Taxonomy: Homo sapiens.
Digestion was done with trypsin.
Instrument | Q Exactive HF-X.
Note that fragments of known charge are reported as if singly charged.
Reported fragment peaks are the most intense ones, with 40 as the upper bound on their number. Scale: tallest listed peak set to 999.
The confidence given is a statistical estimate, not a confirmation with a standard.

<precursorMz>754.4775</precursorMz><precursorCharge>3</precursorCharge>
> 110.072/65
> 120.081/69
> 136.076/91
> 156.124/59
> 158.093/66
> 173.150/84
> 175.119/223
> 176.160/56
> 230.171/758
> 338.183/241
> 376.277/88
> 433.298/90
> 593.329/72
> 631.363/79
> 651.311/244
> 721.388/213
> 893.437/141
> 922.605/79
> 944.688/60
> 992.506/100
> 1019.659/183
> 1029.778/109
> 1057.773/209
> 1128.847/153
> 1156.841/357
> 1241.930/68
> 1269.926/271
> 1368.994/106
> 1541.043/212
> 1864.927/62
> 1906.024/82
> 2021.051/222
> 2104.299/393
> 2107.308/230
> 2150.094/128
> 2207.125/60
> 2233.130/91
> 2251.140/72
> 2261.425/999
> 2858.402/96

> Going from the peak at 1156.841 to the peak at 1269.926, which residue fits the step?
For a gap of 113.085, the match is leucine or isoleucine (L/I), with residue mass 113.084.

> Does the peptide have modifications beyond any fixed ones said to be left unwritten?
Yes. The peptide carries the following: a TMT 6/10/11-plex tag on the N-terminus, a TMT 6/10/11-plex tag on K1, a TMT 6/10/11-plex tag on K2, carbamidomethylation on C11 and a TMT 6/10/11-plex tag on K13.

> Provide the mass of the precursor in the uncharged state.
Applying (m/z − 1.00728) × 3 yields 2260.411 Da.

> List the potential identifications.
1. (+229.16)-K(+229.16)K(+229.16)LVIVGDGAC(+57.02)GK(+229.16): 0.99

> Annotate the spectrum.
230.171 = whole tag, 376.277 = y1, 433.298 = y2, 593.329 = y3, 721.388 = y5, 893.437 = y7, 944.688 = b2, 992.506 = y8, 1029.778 = a3, 1057.773 = b3, 1128.847 = a4, 1156.841 = b4, 1241.930 = a5, 1269.926 = b5, 1368.994 = b6, 1541.043 = b8, 2261.425 = precursor